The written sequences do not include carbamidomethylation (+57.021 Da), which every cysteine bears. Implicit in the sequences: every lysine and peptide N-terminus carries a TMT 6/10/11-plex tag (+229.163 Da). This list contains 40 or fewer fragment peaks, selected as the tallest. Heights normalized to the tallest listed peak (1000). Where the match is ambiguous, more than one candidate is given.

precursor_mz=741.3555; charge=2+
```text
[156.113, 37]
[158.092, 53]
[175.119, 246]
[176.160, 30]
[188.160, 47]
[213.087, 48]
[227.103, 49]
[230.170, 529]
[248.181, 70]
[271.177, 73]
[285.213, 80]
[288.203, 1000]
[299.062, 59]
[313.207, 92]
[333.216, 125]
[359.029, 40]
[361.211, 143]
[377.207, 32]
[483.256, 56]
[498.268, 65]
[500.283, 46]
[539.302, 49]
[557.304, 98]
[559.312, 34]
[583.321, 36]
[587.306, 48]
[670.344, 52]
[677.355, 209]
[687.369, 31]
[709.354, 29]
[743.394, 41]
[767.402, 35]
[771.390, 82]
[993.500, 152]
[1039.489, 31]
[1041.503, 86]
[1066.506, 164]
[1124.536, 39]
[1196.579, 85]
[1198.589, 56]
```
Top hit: MPEM(ox)TM(ox)PDIR, 0.95
Theoretical neutral mass: 1480.6927 Da | Error: +2.5 ppm | Explained intensity: 62% | Bonds covered: 5 of 9 | From protein: Periaxin (Prx, O55103) | Position in protein: 648-657 | Precursor neutral mass: 1480.696 Da | Residues the ladder does not order: P2-E3, M4-M6, P7-D8
Fragment matches:
158.092	y1-NH3
175.119	y1
213.087	int(PD)
227.103	int(PE)
230.170	whole tag
271.177	y2-NH3
288.203	y2
333.216	a1
361.211	b1
483.256	y4-NH3
500.283	y4
559.312	a3
583.321	y5-CH4SO
587.306	b3
670.344	b4-CH4SO
709.354	parent-CH4SO 2+
771.390	b5-CH4SO

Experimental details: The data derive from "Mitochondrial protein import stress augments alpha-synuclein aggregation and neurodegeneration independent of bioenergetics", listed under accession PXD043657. Derived from Mus musculus. Recorded for this sample: material: spinal cord, Triton X-100 insoluble fraction; extract: 0.5% Triton X-100 insoluble fraction. Cleaved with trypsin. For these measurements the instrument was Orbitrap Fusion Lumos.